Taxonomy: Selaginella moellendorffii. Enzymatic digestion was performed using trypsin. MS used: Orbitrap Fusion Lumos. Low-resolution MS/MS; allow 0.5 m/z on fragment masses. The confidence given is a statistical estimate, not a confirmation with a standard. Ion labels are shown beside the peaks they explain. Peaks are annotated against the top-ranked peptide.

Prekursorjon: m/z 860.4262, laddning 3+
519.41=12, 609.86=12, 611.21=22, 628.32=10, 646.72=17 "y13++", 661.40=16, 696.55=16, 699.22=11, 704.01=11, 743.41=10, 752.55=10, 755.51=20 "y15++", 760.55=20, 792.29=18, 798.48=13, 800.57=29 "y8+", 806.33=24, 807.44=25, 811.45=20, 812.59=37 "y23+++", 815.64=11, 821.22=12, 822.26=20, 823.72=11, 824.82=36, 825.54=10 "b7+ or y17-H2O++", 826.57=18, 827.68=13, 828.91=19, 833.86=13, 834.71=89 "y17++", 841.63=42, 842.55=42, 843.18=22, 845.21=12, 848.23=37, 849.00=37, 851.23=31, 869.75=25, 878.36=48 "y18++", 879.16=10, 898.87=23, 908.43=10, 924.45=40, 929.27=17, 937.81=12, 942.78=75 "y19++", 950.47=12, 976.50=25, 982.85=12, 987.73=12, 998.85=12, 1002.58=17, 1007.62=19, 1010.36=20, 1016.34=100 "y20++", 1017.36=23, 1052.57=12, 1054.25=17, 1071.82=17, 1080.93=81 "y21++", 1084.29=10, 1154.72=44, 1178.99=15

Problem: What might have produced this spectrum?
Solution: GSQFEFESGTSMASPHVTGVAALLR (prob. 99%)

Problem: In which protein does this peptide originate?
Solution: Uncharacterized protein (SELMODRAFT_443286, D8S074), residues 522 to 546; number of other genes with the same peptide: 1.